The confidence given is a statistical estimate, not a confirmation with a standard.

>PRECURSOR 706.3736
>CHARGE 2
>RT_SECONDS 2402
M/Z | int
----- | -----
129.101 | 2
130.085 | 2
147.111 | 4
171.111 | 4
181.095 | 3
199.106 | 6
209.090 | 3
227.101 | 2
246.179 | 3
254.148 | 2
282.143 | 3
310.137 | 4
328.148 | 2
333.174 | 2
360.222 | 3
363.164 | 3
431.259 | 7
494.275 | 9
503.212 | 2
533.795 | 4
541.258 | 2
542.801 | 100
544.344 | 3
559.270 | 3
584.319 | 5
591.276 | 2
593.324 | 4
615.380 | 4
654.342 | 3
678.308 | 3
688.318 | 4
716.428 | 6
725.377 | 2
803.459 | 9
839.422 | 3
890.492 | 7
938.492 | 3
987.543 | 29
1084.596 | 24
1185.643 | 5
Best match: EPTPPSSTAIANVK
Estimated confidence: near certain
PTMs: none; Formula: C61H102N16O22; Calculated mass: 1410.7355 Da; Intensity explained: 89%; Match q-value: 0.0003; Neutral mass: 1410.733 Da
Peak assignments:
m/z 147.111: y1
m/z 246.179: y2
m/z 360.222: y3
m/z 431.259: y4
m/z 544.344: y5
m/z 615.380: y6
m/z 716.428: y7
m/z 803.459: y8
m/z 890.492: y9
m/z 987.543: y10
m/z 494.275: y10^2+
m/z 1084.596: y11
m/z 542.801: y11^2+
m/z 1185.643: y12
m/z 593.324: y12^2+
m/z 227.101: b2
m/z 328.148: b3
m/z 129.101: y1-18
m/z 130.085: y1-17
m/z 533.795: y11-18^2+
m/z 584.319: y12-18^2+
m/z 209.090: b2-18
m/z 310.137: b3-18
m/z 591.276: b6-18
m/z 678.308: b7-18
m/z 199.106: a2
m/z 282.143: internal PPS
m/z 541.258: internal PPSSTA

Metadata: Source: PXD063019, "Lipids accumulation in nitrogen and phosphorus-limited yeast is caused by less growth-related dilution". Organisms in this study: Yarrowia lipolytica and Rhodotorula toruloides. Sample conditions: strain: IFO0880; material: cells; method: label-free data-dependent acquisition, Orbitrap Fusion Lumos. For digestion, trypsin was used. MS/MS fragmentation: HCD.